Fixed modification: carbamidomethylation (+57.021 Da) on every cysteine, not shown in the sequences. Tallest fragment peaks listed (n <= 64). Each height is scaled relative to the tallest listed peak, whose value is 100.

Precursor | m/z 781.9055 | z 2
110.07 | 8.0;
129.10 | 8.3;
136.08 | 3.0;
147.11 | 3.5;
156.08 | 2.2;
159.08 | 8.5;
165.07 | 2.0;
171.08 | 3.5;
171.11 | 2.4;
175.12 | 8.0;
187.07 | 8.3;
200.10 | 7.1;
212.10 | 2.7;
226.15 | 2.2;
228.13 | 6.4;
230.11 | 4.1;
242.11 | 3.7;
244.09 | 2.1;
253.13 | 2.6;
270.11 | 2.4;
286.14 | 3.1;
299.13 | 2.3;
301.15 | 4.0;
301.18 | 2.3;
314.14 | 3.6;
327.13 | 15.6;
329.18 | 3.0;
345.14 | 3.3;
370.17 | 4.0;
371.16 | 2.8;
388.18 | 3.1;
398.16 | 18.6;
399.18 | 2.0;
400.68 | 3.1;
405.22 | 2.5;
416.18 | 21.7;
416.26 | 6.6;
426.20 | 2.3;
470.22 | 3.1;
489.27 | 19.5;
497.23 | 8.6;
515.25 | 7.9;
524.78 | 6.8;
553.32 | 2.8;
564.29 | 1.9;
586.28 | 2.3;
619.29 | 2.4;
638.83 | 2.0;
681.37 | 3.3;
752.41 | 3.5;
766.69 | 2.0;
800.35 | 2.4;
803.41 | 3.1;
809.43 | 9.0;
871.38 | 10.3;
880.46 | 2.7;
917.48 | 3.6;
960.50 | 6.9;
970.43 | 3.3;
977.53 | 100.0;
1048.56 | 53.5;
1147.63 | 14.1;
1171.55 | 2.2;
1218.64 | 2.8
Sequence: DATGAVAPAGAQHGIAR (confidence 99%)
Chemical formula: C65H107N23O22; Calculated mass: 1561.7961 Da; Error: +0.2 ppm; Bonds covered: 11 of 16; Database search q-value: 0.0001; Source protein: NADH-ubiquinone oxidoreductase 19.3 kDa subunit, mitochondrial (G17A4.170, O47950)
What each peak is: 110.07 (immonium H), 159.08 (a2), 171.11 (internal AV), 175.12 (y1), 187.07 (b2), 200.10 (internal AQ), 212.10 (internal ATG-H2O), 228.13 (internal GAV), 230.11 (internal ATG), 270.11 (b3-H2O), 301.15 (internal ATGA), 327.13 (b4-H2O), 329.18 (internal TGAV), 345.14 (b4), 388.18 (a5), 398.16 (b5-H2O), 405.22 (y8++), 416.18 (b5), 416.26 (y4), 489.27 (y10++), 497.23 (b6-H2O), 515.25 (b6), 524.78 (y11++), 553.32 (y5), 586.28 (b7), 681.37 (y6), 752.41 (y7), 809.43 (y8), 960.50 (y10-NH3), 977.53 (y10), 1048.56 (y11), 1147.63 (y12)

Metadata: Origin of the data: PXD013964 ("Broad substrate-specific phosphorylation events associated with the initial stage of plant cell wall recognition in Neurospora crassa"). Sample origin: Neurospora crassa. Recorded for this sample: strain: FGSC 2489; genotype: wild type; medium: Vogel's salts, pre-grown on 2% sucrose; treatment: glucomannodextrins; dose: 2 mM; time: 2 minute. Protease: trypsin. The instrument used was Q Exactive.